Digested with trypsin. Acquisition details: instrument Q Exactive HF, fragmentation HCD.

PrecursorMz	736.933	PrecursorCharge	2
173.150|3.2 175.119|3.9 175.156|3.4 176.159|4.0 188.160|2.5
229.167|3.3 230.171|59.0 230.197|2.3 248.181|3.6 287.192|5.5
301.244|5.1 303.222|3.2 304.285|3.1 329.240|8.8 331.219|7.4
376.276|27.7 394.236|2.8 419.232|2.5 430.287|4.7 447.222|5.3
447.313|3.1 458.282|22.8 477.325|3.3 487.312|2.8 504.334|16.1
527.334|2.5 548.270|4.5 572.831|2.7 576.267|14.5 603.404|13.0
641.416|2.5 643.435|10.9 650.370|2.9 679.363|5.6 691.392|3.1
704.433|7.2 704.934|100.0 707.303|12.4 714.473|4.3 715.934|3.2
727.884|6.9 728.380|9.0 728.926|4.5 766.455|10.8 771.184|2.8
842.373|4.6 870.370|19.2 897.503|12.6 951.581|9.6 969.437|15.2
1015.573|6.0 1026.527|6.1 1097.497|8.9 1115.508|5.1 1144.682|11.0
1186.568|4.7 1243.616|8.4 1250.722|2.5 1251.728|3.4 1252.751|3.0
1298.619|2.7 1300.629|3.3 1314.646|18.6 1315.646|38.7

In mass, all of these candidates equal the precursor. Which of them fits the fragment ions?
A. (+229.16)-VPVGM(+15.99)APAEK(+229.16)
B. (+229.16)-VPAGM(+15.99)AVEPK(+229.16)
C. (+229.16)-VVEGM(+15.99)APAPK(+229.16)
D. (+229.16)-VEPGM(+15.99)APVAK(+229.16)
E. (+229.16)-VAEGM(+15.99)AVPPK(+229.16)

D, which is (+229.16)-VEPGM(+15.99)APVAK(+229.16). Ion types: b and y; matched: 3 for A, 2 for B, 3 for C, 7 for D and 2 for E.

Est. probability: 99%
Fragment matches:
376.276,y1
447.313,y2
643.435,y4
714.473,y5
1015.573,y8
329.240,b1
458.282,b2
951.581,y8-CH4SO
301.244,a1
430.287,a2
704.934,precursor-CH4SO++
230.171,intact tag
Apparently also in the isolation window: (+229.16)-GC(+57.02)EMYVQK(+229.16), charge 2, m/z 736.89; its peaks: b2 447.222, y2 504.334, b3 576.267, y3 603.404, b4 707.303, b5 870.370, y5 897.503, b6 969.437, b7 1097.497